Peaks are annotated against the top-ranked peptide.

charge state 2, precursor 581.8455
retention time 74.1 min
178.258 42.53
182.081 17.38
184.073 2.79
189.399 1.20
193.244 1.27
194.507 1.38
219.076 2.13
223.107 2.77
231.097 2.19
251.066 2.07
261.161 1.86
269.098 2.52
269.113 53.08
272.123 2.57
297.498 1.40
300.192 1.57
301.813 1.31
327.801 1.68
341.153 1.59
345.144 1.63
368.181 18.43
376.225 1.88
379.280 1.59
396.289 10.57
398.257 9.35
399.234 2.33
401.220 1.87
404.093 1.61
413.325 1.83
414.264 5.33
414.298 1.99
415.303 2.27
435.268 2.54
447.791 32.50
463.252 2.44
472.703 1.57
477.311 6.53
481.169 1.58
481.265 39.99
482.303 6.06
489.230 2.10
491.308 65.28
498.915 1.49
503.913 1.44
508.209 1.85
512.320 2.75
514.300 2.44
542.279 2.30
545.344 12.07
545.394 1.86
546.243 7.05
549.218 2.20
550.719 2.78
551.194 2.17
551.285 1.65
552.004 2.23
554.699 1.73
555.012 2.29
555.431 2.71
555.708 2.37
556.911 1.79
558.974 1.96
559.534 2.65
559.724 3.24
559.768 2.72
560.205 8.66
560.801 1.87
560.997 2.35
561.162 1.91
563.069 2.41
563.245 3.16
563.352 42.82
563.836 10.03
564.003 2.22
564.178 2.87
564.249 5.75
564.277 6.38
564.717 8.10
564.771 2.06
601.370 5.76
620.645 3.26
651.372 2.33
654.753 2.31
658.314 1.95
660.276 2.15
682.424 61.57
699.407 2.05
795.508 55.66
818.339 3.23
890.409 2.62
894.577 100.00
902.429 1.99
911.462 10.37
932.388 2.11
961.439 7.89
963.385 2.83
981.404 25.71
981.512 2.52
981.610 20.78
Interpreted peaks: 182.08: y1+ | 269.11: y2+ | 368.18: y3+ | 481.27: y4+ | 651.37: y6+ | 399.23: b3+ | 512.32: b4+ | 682.42: b6+ | 795.51: b7+ | 398.26: b7++ | 894.58: b8+ | 447.79: b8++ | 981.61: b9+ | 491.31: b9++ | 463.25: y4-H2O+ | 482.30: b9-H2O++ | 300.19: IVS internal
Top candidate: REILGIIVSY (secure, 99%)
Modifications: none | Chemical formula: C54H91N13O15 | Precursor mass error: +0.6 ppm | Intensity explained: 58% | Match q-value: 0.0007 | From protein: Beta-arrestin-1 (ARRB1, P49407) | Species: Homo sapiens | Precursor neutral mass: 1161.676 Da

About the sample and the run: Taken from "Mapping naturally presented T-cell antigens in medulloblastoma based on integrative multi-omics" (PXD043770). The sample was taken from Homo sapiens. Immunopeptidomics atlas of medulloblastoma: HLA class I and class II peptides were immunoprecipitated from tumors of patients and sequenced by LC-MS/MS to find tumor-associated antigens, compared against a benign immunopeptidome database and integrated with transcriptomic and epigenetic data. Each tumor gives HLA class I and, for some, class II eluates, often with repeated injections. Sample details: material: brain tumor tissue; clinical group: medulloblastoma; extract: HLA class I immunoprecipitation (W6/32). Proteolytic digestion was not part of the sample preparation. The mass spectrometer used was Orbitrap Fusion Lumos, with CID as the fragmentation method.